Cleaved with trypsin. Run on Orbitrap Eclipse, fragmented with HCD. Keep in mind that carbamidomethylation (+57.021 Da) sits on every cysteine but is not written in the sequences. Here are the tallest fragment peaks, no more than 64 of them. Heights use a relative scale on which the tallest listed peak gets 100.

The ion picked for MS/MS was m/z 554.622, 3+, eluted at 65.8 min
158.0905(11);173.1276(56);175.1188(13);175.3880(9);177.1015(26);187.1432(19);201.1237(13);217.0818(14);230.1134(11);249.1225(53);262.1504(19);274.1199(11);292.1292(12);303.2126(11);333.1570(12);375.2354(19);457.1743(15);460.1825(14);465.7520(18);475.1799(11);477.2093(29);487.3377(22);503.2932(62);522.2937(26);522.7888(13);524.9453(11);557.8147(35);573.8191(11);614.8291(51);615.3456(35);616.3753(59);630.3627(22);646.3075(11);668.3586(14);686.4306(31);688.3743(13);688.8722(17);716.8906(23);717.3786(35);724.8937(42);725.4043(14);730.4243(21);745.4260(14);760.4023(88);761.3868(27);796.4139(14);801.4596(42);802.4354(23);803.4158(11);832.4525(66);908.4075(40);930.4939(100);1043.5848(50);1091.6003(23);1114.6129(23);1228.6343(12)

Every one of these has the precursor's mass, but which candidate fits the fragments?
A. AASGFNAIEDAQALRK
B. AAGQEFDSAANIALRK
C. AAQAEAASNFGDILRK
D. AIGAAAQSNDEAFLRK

It's A: AASGFNAIEDAQALRK. How many b and y ions does each candidate match? 15 for A, 3 for B, 2 for C and 1 for D.

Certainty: high
Matched peaks:
mz,ion
230.1134,b3
274.1199,internal-SGF-H2O
292.1292,internal-SGF
303.2126,y2
333.1570,internal-FNA
465.7520,y8++
487.3377,y4
522.2937,y9++
557.8147,y10++
614.8291,y11++
686.4306,y6
688.3743,y12++
688.8722,y12++ 13C
716.8906,y13++
760.4023,y14++
801.4596,y7
930.4939,y8
1043.5848,y9
1114.6129,y10